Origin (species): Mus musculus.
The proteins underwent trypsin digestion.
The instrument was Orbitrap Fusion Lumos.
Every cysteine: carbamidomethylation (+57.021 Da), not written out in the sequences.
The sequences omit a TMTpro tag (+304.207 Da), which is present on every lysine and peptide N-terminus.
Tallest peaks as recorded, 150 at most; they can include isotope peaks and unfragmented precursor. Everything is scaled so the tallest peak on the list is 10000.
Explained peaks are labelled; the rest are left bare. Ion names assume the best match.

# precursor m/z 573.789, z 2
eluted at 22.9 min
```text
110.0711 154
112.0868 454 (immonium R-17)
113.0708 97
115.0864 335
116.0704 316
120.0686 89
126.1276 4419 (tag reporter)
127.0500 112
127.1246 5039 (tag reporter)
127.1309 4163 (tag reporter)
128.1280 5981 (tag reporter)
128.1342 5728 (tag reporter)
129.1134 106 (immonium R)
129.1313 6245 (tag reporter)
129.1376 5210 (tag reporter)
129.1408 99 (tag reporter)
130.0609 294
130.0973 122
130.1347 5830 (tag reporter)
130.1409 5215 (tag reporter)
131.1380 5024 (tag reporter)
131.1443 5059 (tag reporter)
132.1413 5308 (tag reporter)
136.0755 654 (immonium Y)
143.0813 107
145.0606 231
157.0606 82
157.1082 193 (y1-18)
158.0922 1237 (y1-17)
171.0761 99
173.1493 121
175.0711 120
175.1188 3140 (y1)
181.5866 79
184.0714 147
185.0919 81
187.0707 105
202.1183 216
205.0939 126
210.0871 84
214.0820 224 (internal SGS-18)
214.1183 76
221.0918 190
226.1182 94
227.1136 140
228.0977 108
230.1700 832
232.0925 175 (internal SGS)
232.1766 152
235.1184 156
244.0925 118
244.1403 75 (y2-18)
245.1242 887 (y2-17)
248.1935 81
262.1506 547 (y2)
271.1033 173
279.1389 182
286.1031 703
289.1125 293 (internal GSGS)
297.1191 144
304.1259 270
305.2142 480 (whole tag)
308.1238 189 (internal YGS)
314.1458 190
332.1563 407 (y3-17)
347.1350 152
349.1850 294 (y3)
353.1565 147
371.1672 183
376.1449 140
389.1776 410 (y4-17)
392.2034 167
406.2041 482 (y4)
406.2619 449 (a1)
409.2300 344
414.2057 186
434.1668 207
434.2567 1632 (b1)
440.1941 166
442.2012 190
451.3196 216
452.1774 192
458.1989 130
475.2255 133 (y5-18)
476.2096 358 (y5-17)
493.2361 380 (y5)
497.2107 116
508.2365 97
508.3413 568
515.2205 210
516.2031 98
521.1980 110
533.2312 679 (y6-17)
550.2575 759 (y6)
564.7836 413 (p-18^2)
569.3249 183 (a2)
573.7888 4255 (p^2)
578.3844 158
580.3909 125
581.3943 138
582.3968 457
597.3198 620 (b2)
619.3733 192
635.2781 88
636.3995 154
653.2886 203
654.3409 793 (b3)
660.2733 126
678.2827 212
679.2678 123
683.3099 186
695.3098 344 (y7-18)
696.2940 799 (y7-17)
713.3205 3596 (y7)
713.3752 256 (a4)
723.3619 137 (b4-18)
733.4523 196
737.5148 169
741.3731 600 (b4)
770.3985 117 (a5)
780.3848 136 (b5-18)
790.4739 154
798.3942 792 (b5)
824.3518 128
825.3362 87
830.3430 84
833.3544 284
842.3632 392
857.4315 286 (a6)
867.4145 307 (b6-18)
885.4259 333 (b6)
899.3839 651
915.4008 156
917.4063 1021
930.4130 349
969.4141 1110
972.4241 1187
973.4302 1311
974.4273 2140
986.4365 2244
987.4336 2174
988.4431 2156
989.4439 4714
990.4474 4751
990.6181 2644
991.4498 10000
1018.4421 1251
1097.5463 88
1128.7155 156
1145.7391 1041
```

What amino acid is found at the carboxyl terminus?
That is arginine (R).

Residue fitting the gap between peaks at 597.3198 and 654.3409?
A difference of 57.0211 is observed; it matches glycine (G), residue mass 57.0215.

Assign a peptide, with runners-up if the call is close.
EYGSGSSR
Reliability: high, 99%

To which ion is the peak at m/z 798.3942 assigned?
That's b5 at m/z 798.3942, in other words the first 5 residues (EYGSG), charge 1+.

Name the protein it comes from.
Cytoplasmic aconitate hydratase (Aco1, P28271), residues 773 to 780.